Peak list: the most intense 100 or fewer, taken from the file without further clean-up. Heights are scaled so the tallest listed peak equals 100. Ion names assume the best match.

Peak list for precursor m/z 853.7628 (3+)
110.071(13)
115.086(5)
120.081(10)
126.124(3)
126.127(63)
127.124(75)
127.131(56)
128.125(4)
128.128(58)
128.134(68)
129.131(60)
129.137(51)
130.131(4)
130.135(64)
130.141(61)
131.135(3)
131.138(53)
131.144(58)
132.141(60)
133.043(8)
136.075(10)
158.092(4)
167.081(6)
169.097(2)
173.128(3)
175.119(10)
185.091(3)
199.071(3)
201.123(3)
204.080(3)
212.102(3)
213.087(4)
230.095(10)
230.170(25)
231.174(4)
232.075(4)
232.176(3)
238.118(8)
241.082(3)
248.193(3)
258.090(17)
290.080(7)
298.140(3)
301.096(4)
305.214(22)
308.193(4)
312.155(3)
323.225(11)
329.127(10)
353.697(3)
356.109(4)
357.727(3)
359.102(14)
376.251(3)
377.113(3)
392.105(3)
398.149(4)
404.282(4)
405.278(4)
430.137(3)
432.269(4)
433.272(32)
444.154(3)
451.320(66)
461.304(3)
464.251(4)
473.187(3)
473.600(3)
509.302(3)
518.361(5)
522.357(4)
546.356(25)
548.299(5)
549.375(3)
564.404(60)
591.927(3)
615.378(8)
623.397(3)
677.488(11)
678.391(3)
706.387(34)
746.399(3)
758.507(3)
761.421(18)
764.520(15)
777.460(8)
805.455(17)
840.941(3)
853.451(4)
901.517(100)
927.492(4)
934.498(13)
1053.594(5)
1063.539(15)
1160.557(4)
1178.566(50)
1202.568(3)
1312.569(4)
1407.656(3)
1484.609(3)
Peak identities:
  126.124 reporter ion
  126.127 reporter ion
  127.124 reporter ion
  127.131 reporter ion
  128.125 reporter ion
  128.128 reporter ion
  128.134 reporter ion
  129.131 reporter ion
  129.137 reporter ion
  130.131 reporter ion
  130.135 reporter ion
  130.141 reporter ion
  131.135 reporter ion
  131.138 reporter ion
  131.144 reporter ion
  132.141 reporter ion
  133.043 imm. C(cam)
  173.128 int(SI-CO)
  185.091 int(DP-CO)
  201.123 int(SI)
  204.080 int(C(cam)A-CO)
  213.087 int(DP)
  230.095 int(PC(cam)-CO)
  232.075 int(C(cam)A)
  258.090 int(PC(cam))
  290.080 int(C(cam)E)
  305.214 intact tag
  329.127 int(PC(cam)A)
  359.102 int(C(cam)ES-H2O)
  377.113 int(C(cam)ES)
  392.105 int(C(cam)AC(cam))
  405.278 a1
  433.272 b1
  444.154 int(DPC(cam)A)
  451.320 y1
  473.187 int(VEED)
  518.361 a2
  546.356 b2
  564.404 y2
  677.488 y3
  678.391 a3
  706.387 b3
  764.520 y4
  777.460 a4
  805.455 b4
  934.498 b5
  1053.594 y6
  1063.539 b6
  1160.557 b7-H2O
  1178.566 b7
Rank 1: (tmtpro)-QIC(cam)VEEDPC(cam)AC(cam)ESILK(tmtpro), 0.99
Mods: a TMTpro tag on the N-terminus, carbamidomethylation on C3, carbamidomethylation on C9, carbamidomethylation on C11 and a TMTpro tag on K16 | Formula: C95[13C]14H181N23[15N]4O36S3 | Error: -0.4 ppm | Intensity explained: 78% | Bond coverage: 12 of 15 | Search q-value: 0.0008 | Taxon: Mus musculus | Observed mass: 2558.267 Da | Order not fixed by the main ion series: P8-A10, C11-E12

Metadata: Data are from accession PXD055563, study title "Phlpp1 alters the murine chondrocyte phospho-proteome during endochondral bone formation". Source species: Mus musculus. The protein sample was treated with trypsin for digestion. Instrument for these spectra: Orbitrap Fusion Lumos.